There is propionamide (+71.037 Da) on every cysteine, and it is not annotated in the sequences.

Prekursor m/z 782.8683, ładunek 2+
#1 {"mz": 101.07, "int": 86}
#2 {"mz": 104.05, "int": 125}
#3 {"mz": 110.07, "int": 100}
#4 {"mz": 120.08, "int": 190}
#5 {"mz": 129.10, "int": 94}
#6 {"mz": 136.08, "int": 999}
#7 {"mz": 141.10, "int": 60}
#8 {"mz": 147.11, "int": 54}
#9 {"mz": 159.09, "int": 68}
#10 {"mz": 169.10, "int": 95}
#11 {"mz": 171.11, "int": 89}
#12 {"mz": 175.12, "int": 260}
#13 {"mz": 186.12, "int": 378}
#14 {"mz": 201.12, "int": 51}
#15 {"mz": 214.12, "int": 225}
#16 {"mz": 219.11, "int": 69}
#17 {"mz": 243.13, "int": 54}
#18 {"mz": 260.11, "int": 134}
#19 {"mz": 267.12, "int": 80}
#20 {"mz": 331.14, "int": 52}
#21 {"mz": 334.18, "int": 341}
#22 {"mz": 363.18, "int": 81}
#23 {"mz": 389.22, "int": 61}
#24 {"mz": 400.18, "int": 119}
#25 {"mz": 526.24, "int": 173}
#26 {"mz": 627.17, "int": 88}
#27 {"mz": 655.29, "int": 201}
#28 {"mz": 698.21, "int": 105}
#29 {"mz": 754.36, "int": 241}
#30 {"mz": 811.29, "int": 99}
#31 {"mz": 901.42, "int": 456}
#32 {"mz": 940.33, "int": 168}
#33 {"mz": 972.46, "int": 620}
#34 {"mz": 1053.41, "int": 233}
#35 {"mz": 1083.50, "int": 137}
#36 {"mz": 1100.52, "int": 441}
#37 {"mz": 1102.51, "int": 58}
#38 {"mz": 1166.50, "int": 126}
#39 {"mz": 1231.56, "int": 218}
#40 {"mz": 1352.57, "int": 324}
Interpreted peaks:
m/z 175.12: y1+ +R
m/z 363.18: y3+ +GM
m/z 526.24: y4+ +Y
m/z 655.29: y5+ +E
m/z 754.36: y6+ +V
m/z 901.42: y7+ +F
m/z 972.46: y8+ +A
m/z 1100.52: y9+ +Q
m/z 1231.56: y10+ +M
m/z 171.11: b2+ +LG
m/z 334.18: b3+ +Y
m/z 1083.50: y9-NH3+
m/z 219.11: int AF
m/z 260.11: int MQ
m/z 331.14: int MQA
m/z 101.07: immonium Q
m/z 104.05: immonium M
m/z 120.08: immonium F
m/z 136.08: immonium Y
Likeliest peptide: LGYMQAFVEYGMR
Estimated confidence: 0.99
Mods: none; Elemental formula: C71H105N17O19S2; Share of listed intensity explained: 65%; Bond coverage: 10 of 12; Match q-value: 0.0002; Order not fixed by the main ion series: L1-G2, G11-M12

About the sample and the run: Proteins were digested with trypsin. Recorded on Q Exactive.